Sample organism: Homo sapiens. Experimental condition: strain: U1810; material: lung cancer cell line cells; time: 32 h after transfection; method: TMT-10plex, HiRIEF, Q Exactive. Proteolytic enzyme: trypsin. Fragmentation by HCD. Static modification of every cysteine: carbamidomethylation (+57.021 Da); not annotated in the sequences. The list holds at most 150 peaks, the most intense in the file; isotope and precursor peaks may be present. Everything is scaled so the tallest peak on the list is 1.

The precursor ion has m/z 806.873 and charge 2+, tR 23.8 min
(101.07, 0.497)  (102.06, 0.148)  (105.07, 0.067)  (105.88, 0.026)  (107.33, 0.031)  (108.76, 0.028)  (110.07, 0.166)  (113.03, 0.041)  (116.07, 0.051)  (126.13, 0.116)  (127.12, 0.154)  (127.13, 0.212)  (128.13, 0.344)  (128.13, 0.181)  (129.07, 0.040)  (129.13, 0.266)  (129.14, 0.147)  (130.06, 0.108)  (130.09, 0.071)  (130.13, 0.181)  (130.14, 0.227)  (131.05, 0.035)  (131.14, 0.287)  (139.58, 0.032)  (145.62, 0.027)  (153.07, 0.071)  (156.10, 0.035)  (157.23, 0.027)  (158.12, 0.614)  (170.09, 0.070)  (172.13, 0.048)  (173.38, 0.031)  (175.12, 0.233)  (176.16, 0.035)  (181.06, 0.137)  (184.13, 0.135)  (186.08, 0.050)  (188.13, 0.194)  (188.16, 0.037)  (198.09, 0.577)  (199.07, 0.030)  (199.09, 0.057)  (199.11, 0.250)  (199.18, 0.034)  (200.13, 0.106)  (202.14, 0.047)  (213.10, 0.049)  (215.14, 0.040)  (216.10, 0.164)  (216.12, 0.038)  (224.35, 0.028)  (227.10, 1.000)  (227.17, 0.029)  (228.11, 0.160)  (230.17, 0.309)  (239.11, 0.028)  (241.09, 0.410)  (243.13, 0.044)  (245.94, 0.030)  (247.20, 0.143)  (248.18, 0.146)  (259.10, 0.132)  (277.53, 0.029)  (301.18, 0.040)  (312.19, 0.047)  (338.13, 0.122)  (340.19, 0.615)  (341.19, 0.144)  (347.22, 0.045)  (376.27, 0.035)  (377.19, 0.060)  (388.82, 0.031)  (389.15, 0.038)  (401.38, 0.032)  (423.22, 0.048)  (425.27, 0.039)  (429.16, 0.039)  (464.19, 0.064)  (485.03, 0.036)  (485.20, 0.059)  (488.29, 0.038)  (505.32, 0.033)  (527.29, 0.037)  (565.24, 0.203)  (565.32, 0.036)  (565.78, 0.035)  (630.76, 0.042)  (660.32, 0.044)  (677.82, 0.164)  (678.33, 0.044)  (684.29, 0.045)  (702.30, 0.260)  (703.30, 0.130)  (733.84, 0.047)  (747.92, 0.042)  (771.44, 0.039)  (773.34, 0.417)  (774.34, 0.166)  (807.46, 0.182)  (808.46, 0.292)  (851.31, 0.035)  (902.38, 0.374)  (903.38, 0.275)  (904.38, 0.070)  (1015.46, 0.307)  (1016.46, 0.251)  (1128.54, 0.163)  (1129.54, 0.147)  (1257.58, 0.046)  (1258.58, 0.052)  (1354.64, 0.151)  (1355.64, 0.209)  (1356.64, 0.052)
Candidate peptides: {"[Carbamyl]-SQPELIEAHTCER": "99%"}
Mods: carbamylation on the N-terminus
Elemental formula: C65H105N21O25S
Protein: Tubulin-specific chaperone D (TBCD, Q9BTW9)
Residues: 889-901
Residues the ladder does not order: C11-E12
Explained peaks: 101.07: Q immonium, 102.06: E immonium, 110.07: H immonium, 131.05: b1, 175.12: y1, 241.09: b2-H2O, 259.10: b2, 340.19: int. PEL, 341.19: int. PEL 13C, 464.19: y3, 485.20: b4, 565.24: y4, 677.82: y11++, 678.33: y11++ 13C, 684.29: y5-H2O, 702.30: y5, 703.30: y5 13C, 773.34: y6, 774.34: y6 13C, 902.38: y7, 903.38: y7 13C, 904.38: y7 13C2, 1015.46: y8, 1016.46: y8 13C, 1128.54: y9, 1129.54: y9 13C, 1257.58: y10, 1258.58: y10 13C, 1354.64: y11, 1355.64: y11 13C, 1356.64: y11 13C2